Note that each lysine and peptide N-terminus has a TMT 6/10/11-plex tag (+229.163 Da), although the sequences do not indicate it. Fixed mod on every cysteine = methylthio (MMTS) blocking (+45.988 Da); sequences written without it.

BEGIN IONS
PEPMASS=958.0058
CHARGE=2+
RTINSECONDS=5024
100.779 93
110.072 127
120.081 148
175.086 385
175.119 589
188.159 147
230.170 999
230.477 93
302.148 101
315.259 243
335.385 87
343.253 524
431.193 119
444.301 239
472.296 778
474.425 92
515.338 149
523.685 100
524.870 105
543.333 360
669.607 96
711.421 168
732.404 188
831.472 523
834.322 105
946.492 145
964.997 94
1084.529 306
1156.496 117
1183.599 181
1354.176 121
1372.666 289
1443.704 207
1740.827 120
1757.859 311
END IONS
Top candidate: LEAPAEEDVW(ox)EILR
Probability: 70%
Competing matches: anything else [30%]
Observed mass: 1913.997 Da
Labelled peaks: 175.119 is y1; 230.170 is tag ion; 302.148 is int. VW(ox); 315.259 is a1; 343.253 is b1; 431.193 is int. VW(ox)E; 444.301 is a2; 472.296 is b2; 515.338 is a3; 543.333 is b3; 711.421 is b5; 732.404 is y5; 831.472 is y6; 946.492 is y7; 1084.529 is b8; 1183.599 is b9; 1372.666 is y11; 1443.704 is y12

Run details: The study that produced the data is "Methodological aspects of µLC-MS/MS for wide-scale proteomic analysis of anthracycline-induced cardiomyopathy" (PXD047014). The specimen is from Oryctolagus cuniculus. The proteins were cleaved with trypsin. Data were collected with HCD fragmentation on Q Exactive.